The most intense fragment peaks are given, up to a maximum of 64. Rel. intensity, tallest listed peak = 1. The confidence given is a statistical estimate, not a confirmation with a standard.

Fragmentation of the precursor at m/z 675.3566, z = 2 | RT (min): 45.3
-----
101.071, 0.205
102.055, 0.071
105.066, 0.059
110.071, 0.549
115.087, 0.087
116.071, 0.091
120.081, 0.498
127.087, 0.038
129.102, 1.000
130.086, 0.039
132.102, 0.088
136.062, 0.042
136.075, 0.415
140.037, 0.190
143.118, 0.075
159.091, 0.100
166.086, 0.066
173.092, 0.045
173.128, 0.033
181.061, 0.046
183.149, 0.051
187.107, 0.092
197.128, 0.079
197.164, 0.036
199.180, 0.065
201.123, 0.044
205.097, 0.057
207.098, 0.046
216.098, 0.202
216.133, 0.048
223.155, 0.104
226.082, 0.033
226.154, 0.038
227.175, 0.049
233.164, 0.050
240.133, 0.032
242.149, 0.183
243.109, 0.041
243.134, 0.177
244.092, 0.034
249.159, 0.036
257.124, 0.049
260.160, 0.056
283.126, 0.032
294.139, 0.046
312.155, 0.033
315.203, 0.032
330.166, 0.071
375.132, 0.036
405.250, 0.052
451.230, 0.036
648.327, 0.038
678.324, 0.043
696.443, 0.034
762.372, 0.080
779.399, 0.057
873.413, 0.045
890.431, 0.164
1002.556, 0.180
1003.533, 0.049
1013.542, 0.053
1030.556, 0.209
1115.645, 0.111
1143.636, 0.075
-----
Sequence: KYLNENQLSQL
Estimated probability: 0.99
Mods: none
Chemical formula: C59H96N16O20
Intensity explained: 25%
Bonds covered: 7 of 10
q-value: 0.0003
Protein's organism: Homo sapiens
Observed mass: 1348.699 Da
Order not fixed by the main ion series: K1-L3, N4-E5
Peak annotations: immonium Y 136.075, immonium Q 101.071, y2-H2O 242.149, y2-NH3 243.134, b7 890.431, y1 132.102, b6 762.372, y3-NH3 330.166, immonium E 102.055, y2 260.160, b3 405.250, b8 1003.533, b7-NH3 873.413, b5 648.327

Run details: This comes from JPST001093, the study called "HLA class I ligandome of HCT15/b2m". The origin of the sample is Homo sapiens. The analysis was done without digesting the sample with a protease. Run on Q Exactive.